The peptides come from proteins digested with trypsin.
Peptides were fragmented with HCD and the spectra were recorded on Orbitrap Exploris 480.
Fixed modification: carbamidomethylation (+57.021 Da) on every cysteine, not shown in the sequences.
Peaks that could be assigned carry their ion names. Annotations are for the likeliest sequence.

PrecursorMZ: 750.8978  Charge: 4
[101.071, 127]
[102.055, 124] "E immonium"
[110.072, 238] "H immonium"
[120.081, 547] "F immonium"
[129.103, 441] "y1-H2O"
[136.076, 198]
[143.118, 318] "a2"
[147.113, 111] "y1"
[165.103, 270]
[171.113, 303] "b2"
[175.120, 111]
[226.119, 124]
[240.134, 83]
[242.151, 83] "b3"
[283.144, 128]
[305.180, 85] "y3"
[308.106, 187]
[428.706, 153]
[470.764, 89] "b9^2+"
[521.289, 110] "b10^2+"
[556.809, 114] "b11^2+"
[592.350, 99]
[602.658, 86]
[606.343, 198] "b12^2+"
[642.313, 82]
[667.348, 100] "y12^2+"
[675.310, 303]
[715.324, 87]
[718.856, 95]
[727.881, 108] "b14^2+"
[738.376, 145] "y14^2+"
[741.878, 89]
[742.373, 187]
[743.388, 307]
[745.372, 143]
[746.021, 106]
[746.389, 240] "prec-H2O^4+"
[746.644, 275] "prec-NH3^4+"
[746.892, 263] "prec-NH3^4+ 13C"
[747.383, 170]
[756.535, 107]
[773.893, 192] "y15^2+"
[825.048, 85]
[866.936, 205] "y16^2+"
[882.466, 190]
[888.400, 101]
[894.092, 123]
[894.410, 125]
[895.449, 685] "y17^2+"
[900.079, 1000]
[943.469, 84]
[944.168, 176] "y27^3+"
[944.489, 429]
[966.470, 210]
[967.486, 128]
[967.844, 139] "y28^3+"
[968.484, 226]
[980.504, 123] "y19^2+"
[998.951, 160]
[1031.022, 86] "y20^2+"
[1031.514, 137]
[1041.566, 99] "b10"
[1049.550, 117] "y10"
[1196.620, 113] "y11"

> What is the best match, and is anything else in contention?
VAADLRDKATAVGWAAAHFSAEKTVEGTK
Probability: 99%

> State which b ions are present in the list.
b2, b3, b9, b10, b11, b12 and b14.

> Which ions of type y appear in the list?
y1, y3, y10, y11, y12, y14, y15, y16, y17, y19, y20, y27 and y28.

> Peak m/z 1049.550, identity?
m/z 1049.550 is assigned as y10, that is, the last 10 residues (SAEKTVEGTK), charge 1+.